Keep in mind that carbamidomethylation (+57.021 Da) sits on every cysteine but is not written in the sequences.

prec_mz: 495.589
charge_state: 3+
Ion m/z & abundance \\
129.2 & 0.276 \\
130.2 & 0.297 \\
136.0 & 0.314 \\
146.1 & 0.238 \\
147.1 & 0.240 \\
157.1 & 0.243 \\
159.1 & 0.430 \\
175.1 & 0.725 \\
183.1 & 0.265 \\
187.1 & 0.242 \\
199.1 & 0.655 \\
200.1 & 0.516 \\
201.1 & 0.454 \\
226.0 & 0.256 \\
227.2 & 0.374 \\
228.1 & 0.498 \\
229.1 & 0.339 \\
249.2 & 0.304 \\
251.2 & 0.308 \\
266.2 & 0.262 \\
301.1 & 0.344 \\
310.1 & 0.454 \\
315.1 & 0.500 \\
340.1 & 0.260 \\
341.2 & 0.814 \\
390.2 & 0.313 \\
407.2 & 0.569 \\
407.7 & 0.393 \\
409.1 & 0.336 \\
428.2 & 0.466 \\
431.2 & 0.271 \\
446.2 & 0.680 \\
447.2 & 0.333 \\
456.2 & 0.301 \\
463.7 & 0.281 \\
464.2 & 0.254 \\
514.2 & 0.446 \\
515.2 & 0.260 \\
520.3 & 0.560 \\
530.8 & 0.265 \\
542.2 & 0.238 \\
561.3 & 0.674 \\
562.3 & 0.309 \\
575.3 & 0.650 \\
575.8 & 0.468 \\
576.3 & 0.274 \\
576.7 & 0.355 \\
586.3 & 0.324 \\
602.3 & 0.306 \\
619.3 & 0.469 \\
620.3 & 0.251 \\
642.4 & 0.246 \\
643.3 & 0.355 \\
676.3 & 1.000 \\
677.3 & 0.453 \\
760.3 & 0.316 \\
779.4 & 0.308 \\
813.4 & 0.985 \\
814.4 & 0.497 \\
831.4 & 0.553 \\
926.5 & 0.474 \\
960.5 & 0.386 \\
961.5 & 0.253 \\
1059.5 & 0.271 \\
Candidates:
1. MSVQLLHN[Deamidated]DALSR - 90%
Modified residues: deamidation on N8; Elemental formula: C62H105N19O21S; Calculated mass: 1483.7453 Da; Matched intensity: 31%; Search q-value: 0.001; Source protein: Glycogen synthase (glgA, Q113E3); Location: 330-342; Organism: Trichodesmium erythraeum; Residues whose order the peaks leave open: M1-V3, Q4-L5, D9-S12
Fragment ions: y1 at 175.1, y5 at 561.3, y6 at 676.3, y7 at 813.4, y7++ at 407.2, y8 at 926.5, y8++ at 463.7, y10+++ at 390.2, y1-H2O at 157.1, b5-NH3 at 542.2, b4-H2O or y4-H2O at 428.2, b4 or y4 at 446.2, y9++ or b9++ at 520.3, y5 isotope at 562.3, y7 isotope at 814.4

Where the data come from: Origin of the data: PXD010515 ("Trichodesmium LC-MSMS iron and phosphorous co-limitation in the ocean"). Source species: Trichodesmium erythraeum IMS101. Sample details: strain: IMS101. Proteolytic enzyme: trypsin. These spectra were measured on Orbitrap Fusion. The fragment scans are low resolution (about ±0.5 m/z).